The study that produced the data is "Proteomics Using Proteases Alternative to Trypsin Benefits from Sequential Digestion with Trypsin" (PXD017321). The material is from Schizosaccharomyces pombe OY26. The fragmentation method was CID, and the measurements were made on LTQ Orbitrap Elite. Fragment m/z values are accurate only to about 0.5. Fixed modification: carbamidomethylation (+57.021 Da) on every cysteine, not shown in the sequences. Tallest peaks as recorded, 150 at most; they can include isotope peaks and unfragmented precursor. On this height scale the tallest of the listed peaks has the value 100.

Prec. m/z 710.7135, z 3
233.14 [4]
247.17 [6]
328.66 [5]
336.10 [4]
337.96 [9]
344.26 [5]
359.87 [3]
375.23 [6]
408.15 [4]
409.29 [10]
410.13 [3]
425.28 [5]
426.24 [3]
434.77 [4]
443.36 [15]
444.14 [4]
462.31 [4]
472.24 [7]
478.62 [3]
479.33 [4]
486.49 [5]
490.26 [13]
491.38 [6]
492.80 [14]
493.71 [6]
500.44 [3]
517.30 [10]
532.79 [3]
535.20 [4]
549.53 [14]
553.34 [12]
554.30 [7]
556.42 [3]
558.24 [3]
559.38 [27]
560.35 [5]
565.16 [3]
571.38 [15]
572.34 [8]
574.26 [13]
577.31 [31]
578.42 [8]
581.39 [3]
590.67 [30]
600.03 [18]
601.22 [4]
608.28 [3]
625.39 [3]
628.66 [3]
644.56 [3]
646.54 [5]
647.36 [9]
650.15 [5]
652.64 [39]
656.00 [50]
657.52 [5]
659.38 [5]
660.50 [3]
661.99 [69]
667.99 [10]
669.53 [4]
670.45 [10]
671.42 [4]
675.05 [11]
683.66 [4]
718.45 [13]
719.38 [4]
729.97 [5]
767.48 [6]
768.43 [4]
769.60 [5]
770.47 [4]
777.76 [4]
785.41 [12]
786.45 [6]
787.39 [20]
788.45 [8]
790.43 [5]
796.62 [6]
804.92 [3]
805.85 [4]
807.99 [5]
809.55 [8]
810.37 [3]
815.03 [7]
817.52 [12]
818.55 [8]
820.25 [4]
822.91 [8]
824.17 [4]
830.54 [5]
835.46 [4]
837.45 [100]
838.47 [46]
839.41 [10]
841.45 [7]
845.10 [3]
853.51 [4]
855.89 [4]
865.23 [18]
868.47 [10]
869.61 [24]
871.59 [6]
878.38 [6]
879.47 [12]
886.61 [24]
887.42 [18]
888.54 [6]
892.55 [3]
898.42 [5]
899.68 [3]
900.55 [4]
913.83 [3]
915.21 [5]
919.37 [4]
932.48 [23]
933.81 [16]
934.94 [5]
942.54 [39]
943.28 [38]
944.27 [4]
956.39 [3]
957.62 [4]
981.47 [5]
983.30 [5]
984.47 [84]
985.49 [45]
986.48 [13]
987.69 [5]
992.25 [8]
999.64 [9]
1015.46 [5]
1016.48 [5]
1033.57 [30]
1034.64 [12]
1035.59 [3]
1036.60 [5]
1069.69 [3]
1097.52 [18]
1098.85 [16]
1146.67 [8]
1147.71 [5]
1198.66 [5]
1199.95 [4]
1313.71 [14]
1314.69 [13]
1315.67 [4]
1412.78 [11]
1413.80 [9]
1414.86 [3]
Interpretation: RGYISPYFITDVKSQKVE (prob. 99%)
Mods: none | Calculated monoisotopic mass: 2129.1157 Da | Explained intensity: 50% | Cleavages seen: 12 of 17
Fragment matches: [(247.17, "y2"), (375.23, "y3"), (718.45, "y6"), (817.52, "y7"), (409.29, "y7^2"), (932.48, "y8"), (1033.57, "y9"), (517.30, "y9^2"), (1146.67, "y10"), (574.26, "y10^2"), (647.36, "y11^2"), (490.26, "b4"), (577.31, "b5"), (337.96, "b6^2"), (837.45, "b7"), (984.47, "b8"), (492.80, "b8^2"), (1097.52, "b9"), (549.53, "b9^2"), (1198.66, "b10"), (600.03, "b10^2"), (1313.71, "b11"), (1412.78, "b12"), (942.54, "b16^2"), (992.25, "b17^2"), (661.99, "b17^3"), (868.47, "y15-H2O^2"), (472.24, "b4-H2O"), (559.38, "b5-H2O"), (869.61, "b15-H2O^2"), (491.38, "b4 13C"), (578.42, "b5 13C"), (719.38, "y6 13C"), (818.55, "y7 13C"), (838.47, "b7 13C"), (985.49, "b8 13C"), (1034.64, "y9 13C"), (1147.71, "y10 13C"), (1314.69, "b11 13C"), (1413.80, "b12 13C")]